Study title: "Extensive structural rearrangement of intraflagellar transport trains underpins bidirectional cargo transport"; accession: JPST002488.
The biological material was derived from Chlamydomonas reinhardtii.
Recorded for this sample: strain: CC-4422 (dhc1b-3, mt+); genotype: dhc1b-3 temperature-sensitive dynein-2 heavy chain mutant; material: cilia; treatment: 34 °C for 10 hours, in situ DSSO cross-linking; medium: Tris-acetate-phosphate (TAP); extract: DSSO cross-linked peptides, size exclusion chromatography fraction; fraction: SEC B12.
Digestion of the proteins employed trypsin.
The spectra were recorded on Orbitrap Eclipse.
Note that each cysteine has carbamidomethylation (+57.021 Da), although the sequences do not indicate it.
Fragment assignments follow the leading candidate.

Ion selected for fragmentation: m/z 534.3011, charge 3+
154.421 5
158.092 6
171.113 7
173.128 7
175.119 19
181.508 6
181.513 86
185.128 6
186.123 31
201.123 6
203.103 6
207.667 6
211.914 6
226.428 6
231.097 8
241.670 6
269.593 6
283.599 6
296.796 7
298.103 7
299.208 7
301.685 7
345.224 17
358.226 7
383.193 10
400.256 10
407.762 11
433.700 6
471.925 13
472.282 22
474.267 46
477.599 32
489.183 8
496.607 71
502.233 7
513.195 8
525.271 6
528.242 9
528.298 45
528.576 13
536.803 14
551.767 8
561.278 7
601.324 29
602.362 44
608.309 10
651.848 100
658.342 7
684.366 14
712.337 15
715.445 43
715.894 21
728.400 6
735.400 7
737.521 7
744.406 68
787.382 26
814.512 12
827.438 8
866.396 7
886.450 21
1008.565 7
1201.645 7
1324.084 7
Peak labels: y1-NH3 = 158.092; b2 = 171.113; y1 = 175.119; int GK = 186.123; int TE-CO = 203.103; int TE = 231.097; b3 = 299.208; y5²⁺ = 301.685; y3 = 345.224; y6²⁺ = 358.226; b4 = 400.256; y7²⁺ = 407.762; y8²⁺ = 472.282; y4 = 474.267; y12³⁺ = 477.599; int TEEE = 489.183; y13³⁺ = 496.607; precursor-H2O³⁺ = 528.298; y9²⁺ = 536.803; y10²⁺ = 601.324; y5 = 602.362; y11²⁺ = 651.848; b6 = 658.342; y6 = 715.445; y12²⁺ = 715.894; y13-H2O²⁺ = 735.400; y13²⁺ = 744.406; b7 = 787.382; y7 = 814.512; b8 = 886.450; y10 = 1201.645
Interpretation: LGKTEEEVLKEAVR (prob. 99%)
Chemical formula: C69H121N19O24
Theoretical neutral mass: 1599.8832 Da
Precursor error: -1.1 ppm
Explained intensity: 69%
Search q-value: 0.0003
Precursor neutral mass: 1599.881 Da
Order not fixed by the main ion series: A12-V13